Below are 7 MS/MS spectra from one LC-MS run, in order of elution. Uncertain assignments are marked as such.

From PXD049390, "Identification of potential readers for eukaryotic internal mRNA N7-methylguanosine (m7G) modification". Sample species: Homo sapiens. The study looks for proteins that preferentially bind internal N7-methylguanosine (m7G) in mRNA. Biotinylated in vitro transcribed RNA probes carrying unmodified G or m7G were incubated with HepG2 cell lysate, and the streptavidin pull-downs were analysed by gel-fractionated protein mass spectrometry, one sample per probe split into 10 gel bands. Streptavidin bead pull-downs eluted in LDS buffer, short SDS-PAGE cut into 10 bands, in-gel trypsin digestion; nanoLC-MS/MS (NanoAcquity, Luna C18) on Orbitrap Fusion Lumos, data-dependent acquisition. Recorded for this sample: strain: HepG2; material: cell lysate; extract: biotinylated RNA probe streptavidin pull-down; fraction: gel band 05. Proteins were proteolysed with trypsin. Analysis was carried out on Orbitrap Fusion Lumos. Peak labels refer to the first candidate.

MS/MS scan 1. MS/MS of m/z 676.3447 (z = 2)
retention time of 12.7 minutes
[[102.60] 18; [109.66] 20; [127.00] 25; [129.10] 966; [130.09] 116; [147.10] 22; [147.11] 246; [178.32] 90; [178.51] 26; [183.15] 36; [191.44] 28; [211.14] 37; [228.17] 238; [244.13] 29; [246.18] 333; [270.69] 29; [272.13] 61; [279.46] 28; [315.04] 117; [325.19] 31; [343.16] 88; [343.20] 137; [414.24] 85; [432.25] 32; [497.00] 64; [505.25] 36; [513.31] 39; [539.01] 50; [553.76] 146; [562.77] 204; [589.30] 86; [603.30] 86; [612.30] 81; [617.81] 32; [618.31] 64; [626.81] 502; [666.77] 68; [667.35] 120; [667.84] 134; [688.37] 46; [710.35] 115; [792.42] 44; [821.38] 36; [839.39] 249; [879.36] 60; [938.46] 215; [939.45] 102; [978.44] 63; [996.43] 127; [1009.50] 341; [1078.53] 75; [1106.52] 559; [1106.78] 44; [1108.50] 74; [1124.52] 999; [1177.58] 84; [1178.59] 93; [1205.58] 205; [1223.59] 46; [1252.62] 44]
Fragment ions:
- y1 +K, 147.11
- y2 +V, 246.18
- y4 +GE, 432.25
- y6 +QQ, 688.37
- y7 +E(na), 839.39
- y8 +V, 938.46
- y9 +A, 1009.50
- y9^2+, 505.25
- y10 +D, 1124.52
- y10^2+, 562.77
- y11 +K, 1252.62
- y11^2+, 626.81
- b2 +VK, 228.17
- b3 +D, 343.20
- b4 +A, 414.24
- b5 +V, 513.31
- b10, 1106.52
- b10^2+, 553.76
- b11 +V, 1205.58
- b11^2+, 603.30
- y1-H2O, 129.10
- y1-NH3, 130.09
- y7-H2O, 821.38
- y11-H2O^2+, 617.81
- y11-NH3^2+, 618.31
- b2-NH3, 211.14
- b3-H2O, 325.19
- a11, 1177.58
- prec-H2O^2+, 667.35
- prec-NH3^2+, 667.84
- KD internal, 244.13
- a11 iso1, 1178.59
Proposed peptides:
#1 VKDAVEQQGEVK with a sodium ion in place of a proton (+21.982 Da); the site is not settled - 90%
From protein: Cell growth-regulating nucleolar protein (LYAR, Q9NX58)
Position in protein: 174-185

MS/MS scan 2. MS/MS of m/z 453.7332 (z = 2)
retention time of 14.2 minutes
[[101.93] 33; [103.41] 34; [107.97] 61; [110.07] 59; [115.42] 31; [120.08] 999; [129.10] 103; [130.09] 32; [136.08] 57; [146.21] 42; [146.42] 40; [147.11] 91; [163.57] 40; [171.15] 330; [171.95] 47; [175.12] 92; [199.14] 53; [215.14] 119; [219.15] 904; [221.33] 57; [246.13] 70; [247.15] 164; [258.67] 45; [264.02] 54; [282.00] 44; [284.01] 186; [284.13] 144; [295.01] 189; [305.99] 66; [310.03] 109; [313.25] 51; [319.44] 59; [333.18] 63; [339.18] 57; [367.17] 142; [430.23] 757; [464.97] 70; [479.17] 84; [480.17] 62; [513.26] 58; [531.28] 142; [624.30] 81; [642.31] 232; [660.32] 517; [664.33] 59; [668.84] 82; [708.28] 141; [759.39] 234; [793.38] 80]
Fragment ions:
- y1 +K, 147.11
- y3 +GQ(deam), 333.18
- y4 +P, 430.23
- y5 +T, 531.28
- y6 +E, 660.32
- y7 +V, 759.39
- b2 +FV, 247.15
- y1-H2O, 129.10
- y1-NH3, 130.09
- y6-H2O, 642.31
- a2, 219.15
- PGQ(deam) internal, 284.13
- immonium F, 120.08
Proposed peptides:
#1 FVETPGQ(deam)K - 98%
Mass error: +2.6 ppm
From protein: Lupus La protein (SSB, P05455)
Position in protein: 167-174

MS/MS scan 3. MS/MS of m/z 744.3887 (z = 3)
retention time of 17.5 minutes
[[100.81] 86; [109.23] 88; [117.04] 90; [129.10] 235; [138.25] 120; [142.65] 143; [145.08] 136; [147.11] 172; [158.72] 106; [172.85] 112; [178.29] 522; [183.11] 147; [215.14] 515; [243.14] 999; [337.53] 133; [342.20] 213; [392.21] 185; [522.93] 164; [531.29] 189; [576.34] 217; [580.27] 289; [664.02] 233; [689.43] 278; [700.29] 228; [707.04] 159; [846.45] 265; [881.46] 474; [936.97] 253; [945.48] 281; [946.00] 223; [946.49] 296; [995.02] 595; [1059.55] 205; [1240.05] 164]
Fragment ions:
- y1 +K, 147.11
- y4 +GTS, 392.21
- y6 +AL, 576.34
- y7 +I, 689.43
- y16^2+, 881.46
- y17^2+ +Q, 945.48
- y18^2+ +V, 995.02
- y19^2+ +E, 1059.55
- b2 +LE, 243.14
- b3 +V, 342.20
- y1-H2O, 129.10
- y17-NH3^2+, 936.97
- a2, 215.14
Proposed peptides:
#1 LEVQATDREEN(deam)KQIALGTSK - 45%
#2 LEVQATDREENKQ(deam)IALGTSK - 35%
#3 anything else - 20%
Same sequence; the site is what is uncertain.

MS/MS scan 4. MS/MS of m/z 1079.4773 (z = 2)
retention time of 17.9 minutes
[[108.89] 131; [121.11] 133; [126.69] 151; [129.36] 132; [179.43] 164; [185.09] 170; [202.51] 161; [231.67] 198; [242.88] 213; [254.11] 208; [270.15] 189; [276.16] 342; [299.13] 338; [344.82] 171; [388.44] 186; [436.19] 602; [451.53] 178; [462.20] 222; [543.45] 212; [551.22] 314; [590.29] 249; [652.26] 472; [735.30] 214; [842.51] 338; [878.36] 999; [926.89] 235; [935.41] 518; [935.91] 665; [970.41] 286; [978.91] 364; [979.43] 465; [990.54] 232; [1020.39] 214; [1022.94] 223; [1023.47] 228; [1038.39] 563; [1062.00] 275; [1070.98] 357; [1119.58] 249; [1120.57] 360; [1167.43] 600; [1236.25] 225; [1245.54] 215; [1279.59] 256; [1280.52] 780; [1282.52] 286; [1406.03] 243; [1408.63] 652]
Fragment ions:
- y2 +EK, 276.16
- y3 +C(cam), 436.19
- y4 +D, 551.22
- y5 +T, 652.26
- y7 +PE, 878.36
- y8 +C(cam), 1038.39
- y9 +E, 1167.43
- y10 +L, 1280.52
- y11 +K, 1408.63
- y15^2+, 935.41
- y16^2+ +S, 978.91
- b9, 990.54
- b10 +E, 1119.58
- b11 +C(cam), 1279.59
- y8-H2O, 1020.39
- y15-NH3^2+, 926.89
- y16-NH3^2+, 970.41
- b3-H2O, 270.15
- SP internal, 185.09
- PSN internal, 299.13
- PSNY internal, 462.20
- y15^2+ iso1, 935.91
Proposed peptides:
#1 LSSPSNYKLEC(cam)PETDC(cam)EK picked at isotope +1 - 99%
From protein: Interferon-induced protein with tetratricopeptide repeats 5 (IFIT5, Q13325)
Position in protein: 127-144

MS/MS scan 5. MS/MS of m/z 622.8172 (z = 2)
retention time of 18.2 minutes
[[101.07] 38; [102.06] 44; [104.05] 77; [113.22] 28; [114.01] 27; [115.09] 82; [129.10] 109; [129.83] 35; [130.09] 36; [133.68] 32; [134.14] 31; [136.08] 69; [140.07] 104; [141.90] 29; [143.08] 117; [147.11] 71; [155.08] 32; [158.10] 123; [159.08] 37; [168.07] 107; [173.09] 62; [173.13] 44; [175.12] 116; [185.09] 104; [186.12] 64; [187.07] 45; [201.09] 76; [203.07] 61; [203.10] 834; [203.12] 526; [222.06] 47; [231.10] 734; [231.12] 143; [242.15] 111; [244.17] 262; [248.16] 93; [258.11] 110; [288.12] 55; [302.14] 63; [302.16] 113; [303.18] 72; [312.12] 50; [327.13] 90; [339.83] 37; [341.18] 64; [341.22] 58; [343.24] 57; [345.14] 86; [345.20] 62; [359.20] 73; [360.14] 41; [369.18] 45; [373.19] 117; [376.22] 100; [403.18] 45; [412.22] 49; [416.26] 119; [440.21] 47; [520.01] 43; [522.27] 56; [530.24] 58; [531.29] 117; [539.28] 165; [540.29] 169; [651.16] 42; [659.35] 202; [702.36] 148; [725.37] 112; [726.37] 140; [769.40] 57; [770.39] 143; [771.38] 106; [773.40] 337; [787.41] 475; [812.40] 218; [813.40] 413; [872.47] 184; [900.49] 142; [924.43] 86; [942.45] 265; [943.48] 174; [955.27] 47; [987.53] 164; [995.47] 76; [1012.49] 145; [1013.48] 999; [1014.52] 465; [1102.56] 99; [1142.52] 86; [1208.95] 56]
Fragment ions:
- y1 +R, 175.12
- y2 +Q, 303.18
- y3 +L, 416.26
- y4 +N(deam), 531.29
- y5 +Q, 659.35
- y6 +Q, 787.41
- y7 +L, 900.49
- y8 +S, 987.53
- y9 +D, 1102.56
- b2 +AA, 143.08
- b3 +D, 258.11
- b4 +S, 345.14
- b9, 942.45
- y6-NH3, 770.39
- b4-H2O, 327.13
- b5-H2O, 440.21
- a2, 115.09
- immonium Q, 101.07
Proposed peptides:
#1 AADSLQQN(deam)LQR - 95%
Mass error: +3.3 ppm
From protein: Lysine-rich nucleolar protein 1 (KNOP1, Q1ED39)
Position in protein: 408-418

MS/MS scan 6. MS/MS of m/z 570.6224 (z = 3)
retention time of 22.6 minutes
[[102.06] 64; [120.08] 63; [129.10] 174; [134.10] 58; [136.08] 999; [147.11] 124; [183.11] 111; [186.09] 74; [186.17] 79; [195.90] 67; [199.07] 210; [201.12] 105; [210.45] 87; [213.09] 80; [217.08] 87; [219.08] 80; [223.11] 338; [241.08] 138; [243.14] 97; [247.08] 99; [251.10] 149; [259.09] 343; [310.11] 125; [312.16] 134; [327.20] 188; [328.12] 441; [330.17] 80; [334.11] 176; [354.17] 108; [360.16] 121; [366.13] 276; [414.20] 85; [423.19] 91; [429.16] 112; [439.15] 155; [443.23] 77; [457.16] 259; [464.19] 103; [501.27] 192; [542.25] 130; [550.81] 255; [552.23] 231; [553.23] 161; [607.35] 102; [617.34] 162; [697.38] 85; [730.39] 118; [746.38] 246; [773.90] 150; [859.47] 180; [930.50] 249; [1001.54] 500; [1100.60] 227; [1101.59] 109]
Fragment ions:
- y5, 617.34
- y6 +Q(deam), 746.38
- y7 +I, 859.47
- y8 +A, 930.50
- y9 +A, 1001.54
- y9^2+, 501.27
- y10 +V, 1100.60
- y10^2+, 550.81
- y11^2+ +I, 607.35
- y13^2+ +DM, 730.39
- y14^2+ +S, 773.90
- b2 +YS, 251.10
- b3 +D, 366.13
- a2, 223.11
- DM-CO internal, 219.08
- IQ(deam) internal, 243.14
- DM internal, 247.08
- SDM internal, 334.11
- DMI internal, 360.16
- immonium E, 102.06
- immonium Y, 136.08
Proposed peptides:
#1 YSDMIVAAIQ(deam)AEKNR - 98%
Mass error: -0.0 ppm
From protein: Histone H1.0 (H1-0, P07305)
Position in protein: 28-42

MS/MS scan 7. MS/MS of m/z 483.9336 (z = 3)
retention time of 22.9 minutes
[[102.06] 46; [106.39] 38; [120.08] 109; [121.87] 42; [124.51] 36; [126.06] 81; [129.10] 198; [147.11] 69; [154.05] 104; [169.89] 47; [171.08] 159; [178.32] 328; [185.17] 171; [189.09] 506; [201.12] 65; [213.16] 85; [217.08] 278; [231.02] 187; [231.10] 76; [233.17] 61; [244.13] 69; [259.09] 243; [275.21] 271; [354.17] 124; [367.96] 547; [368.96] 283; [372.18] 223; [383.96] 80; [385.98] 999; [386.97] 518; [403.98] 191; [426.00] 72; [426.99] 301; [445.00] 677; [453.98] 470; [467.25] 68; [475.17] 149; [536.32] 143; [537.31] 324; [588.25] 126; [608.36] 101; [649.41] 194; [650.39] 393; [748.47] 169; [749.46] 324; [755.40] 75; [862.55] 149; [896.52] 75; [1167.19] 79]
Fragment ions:
- y1 +K, 147.11
- y2 +K, 275.21
- y4 +FN(deam), 537.31
- y5 +I, 650.39
- y6 +V, 749.46
- y7 +L, 862.55
- b2 +SE, 217.08
- b4 +EE, 475.17
- b5 +L, 588.25
- y1-H2O, 129.10
- y10-H2O^2+, 608.36
- a2, 189.09
- EEL-H2O internal, 354.17
- EEL internal, 372.18
- immonium E, 102.06
- immonium F, 120.08
Proposed peptides:
#1 SEEELLVIFN(deam)KK - 95%
Mass error: +1.9 ppm
From protein: Cell growth-regulating nucleolar protein (LYAR, Q9NX58)
Position in protein: 350-361